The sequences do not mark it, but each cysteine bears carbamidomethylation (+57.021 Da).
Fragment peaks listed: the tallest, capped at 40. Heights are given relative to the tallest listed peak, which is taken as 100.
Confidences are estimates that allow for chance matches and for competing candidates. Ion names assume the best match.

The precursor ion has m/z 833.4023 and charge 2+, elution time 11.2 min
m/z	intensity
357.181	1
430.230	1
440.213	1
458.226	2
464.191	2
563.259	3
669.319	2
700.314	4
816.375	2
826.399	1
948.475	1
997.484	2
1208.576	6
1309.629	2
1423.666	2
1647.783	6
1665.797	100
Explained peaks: y3 = 464.191, y4 = 563.259, y5 = 700.314, y8 = 997.484, y10 = 1208.576, y11 = 1309.629, y12 = 1423.666, b3 = 357.181, b4 = 458.226, b6 = 669.319, b4-H2O = 440.213, b9-H2O = 948.475, a4 = 430.230, p = 1665.797
Possible identities: {"IENTPNPSIHVECR": "99%"}
Chemical formula: C69H112N22O24S
Calculated mass: 1664.7941 Da
Error: -2.4 ppm
Matched intensity: 93%
Backbone bonds with an ion: 7 of 13
Organism: Akkermansia muciniphila

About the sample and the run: Organism(s): Akkermansia muciniphila ATCC BAA-835. Experimental condition: strain: ATCC BAA-835; treatment: monoculture; medium: BHI base medium; material: cell pellet; time: 24 h. Digest: trypsin. Acquired on timsTOF Pro.